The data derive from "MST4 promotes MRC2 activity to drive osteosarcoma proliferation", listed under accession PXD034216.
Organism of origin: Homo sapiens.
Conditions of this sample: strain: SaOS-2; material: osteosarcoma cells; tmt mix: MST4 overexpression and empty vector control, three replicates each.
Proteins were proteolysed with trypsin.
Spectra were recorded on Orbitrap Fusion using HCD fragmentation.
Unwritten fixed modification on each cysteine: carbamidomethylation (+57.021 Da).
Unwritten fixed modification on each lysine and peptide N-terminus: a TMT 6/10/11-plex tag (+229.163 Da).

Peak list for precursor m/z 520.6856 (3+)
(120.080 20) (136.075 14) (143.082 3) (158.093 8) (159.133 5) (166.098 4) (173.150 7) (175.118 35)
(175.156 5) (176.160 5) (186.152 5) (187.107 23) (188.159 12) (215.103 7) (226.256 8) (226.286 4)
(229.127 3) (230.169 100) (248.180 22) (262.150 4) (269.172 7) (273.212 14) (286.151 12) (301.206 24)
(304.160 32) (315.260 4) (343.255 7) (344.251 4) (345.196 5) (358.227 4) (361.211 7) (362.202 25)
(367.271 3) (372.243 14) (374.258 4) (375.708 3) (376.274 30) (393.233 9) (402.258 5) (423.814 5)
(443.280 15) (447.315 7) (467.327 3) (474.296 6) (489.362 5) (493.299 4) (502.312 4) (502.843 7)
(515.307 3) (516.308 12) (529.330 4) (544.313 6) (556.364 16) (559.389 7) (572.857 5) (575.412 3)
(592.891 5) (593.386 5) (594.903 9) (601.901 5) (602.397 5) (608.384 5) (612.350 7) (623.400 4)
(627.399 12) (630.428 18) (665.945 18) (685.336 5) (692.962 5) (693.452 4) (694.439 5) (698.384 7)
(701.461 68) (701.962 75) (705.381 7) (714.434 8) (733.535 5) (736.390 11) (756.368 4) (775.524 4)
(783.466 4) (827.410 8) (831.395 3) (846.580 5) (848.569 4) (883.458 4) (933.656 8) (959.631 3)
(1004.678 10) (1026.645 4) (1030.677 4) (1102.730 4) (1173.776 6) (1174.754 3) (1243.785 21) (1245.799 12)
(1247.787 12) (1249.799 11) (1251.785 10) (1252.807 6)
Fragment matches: whole tag (230.17); a1 (273.21); b1 (301.21); a2 (344.25); y2^2+ (367.27); b2 (372.24); y1 (376.27); y3^2+ (423.81); b3 (443.28); y4^2+ (467.33); y5^2+ (502.84); b4 (556.36); y6^2+ (559.39); b8^2+ (592.89); y7^2+ (594.90); b5 (627.40); y8^2+ (630.43); b6 (714.43); y2 (733.54); y4 (933.66); y5 (1004.68)
Potential peptides:
1) AAALASLKK (high)
Elemental formula: C63[13C]12H133N14[15N]3O17; Monoisotopic mass: 1559.0379 Da; Error: -1.9 ppm; Share of listed intensity explained: 30%; Bonds covered: 8 of 8; Observed mass: 1559.035 Da